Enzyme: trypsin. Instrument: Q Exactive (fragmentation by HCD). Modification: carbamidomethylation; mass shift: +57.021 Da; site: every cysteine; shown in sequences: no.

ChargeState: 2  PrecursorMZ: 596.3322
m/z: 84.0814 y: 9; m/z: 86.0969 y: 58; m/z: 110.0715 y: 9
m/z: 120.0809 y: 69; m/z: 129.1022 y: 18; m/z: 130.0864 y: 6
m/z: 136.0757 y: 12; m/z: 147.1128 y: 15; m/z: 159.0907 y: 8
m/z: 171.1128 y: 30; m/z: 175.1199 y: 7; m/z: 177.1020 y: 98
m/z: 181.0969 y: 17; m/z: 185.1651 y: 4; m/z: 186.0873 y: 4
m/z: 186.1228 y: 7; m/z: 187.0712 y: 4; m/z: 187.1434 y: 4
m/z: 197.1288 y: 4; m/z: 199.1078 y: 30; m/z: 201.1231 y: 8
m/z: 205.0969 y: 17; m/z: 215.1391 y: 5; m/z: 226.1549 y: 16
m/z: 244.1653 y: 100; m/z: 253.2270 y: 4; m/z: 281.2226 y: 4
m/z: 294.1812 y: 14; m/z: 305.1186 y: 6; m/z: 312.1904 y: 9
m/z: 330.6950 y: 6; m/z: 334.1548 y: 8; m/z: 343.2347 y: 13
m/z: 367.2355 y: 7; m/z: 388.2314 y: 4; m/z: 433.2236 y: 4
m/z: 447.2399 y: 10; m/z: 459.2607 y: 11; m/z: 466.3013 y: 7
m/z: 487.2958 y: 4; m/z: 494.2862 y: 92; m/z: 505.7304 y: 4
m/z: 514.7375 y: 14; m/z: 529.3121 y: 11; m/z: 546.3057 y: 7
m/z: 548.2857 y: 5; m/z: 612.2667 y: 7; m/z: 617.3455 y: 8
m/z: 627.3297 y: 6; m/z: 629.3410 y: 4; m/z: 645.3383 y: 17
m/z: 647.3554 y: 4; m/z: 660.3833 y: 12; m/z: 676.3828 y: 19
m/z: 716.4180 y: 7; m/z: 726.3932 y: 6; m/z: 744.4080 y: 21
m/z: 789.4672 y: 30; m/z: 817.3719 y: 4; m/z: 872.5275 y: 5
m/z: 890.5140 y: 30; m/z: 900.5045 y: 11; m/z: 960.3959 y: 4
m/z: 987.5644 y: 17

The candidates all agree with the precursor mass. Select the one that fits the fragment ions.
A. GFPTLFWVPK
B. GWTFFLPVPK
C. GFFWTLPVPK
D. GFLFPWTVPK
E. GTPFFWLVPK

A (GFPTLFWVPK).

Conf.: high
Identified fragments: 84.0814 (imm. K-NH3), 86.0969 (imm. L/I), 120.0809 (imm. F), 129.1022 (y1-H2O), 130.0864 (y1-NH3), 147.1128 (y1), 159.0907 (imm. W), 171.1128 (internal PT-CO), 177.1020 (a2), 181.0969 (internal PT-H2O), 187.1434 (internal TL-CO), 197.1288 (internal VP), 199.1078 (internal PT), 205.0969 (b2), 215.1391 (internal TL), 226.1549 (y2-H2O), 244.1653 (y2), 294.1812 (internal PTL-H2O), 312.1904 (internal PTL), 334.1548 (internal FW), 343.2347 (y3), 433.2236 (internal FWV), 447.2399 (internal LFW), 459.2607 (internal FPTL), 494.2862 (y8^2), 529.3121 (y4), 546.3057 (internal LFWV), 548.2857 (internal TLFW), 645.3383 (b6-H2O), 676.3828 (y5), 744.4080 (internal PTLFWV), 789.4672 (y6), 890.5140 (y7), 987.5644 (y8)